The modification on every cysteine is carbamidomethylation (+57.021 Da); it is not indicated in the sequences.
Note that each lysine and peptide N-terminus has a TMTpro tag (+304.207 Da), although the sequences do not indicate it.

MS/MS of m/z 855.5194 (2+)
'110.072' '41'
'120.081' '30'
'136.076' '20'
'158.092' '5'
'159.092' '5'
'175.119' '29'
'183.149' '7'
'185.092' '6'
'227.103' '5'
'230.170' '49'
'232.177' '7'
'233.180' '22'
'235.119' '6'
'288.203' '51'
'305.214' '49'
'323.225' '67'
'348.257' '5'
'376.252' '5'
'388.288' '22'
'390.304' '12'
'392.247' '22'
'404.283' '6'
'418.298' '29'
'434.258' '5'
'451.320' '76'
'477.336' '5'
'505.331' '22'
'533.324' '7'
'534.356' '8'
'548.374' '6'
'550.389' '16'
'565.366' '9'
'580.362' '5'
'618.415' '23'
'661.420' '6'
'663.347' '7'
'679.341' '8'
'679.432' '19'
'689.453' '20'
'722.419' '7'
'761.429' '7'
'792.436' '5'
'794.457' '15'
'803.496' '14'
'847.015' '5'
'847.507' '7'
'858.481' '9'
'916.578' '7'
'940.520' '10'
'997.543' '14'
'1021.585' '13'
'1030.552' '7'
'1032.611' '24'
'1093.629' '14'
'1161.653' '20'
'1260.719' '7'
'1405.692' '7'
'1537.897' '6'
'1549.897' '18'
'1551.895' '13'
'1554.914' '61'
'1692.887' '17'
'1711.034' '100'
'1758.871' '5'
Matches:
  SLLANLDEVK [0.99]
Mods: only the fixed ones | Error: +1.3 ppm | Intensity explained: 27% | Organism: Python bivittatus | Measured neutral mass: 1709.024 Da | Residues the ladder does not order: none
Assigned peaks: intact tag (305.214); b1 (392.247); y1 (451.320); a2 (477.336); b2 (505.331); y2 (550.389); b3 (618.415); y3-H2O (661.420); y3 (679.432); b4 (689.453); y4 (794.457); b5 (803.496); b6 (916.578); y6 (1021.585)

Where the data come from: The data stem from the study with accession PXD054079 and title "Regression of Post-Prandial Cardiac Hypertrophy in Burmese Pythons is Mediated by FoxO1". The sample material stems from Python bivittatus. Experimental condition: material: heart ventricle tissue; mixed: pooled feeding timepoints (TMT multiplex). Protein cleavage by trypsin. The mass spectrometer used for acquisition was Q Exactive HF-X. Multiply charged fragments may be listed at their singly charged m/z, since the data were charge-deconvoluted.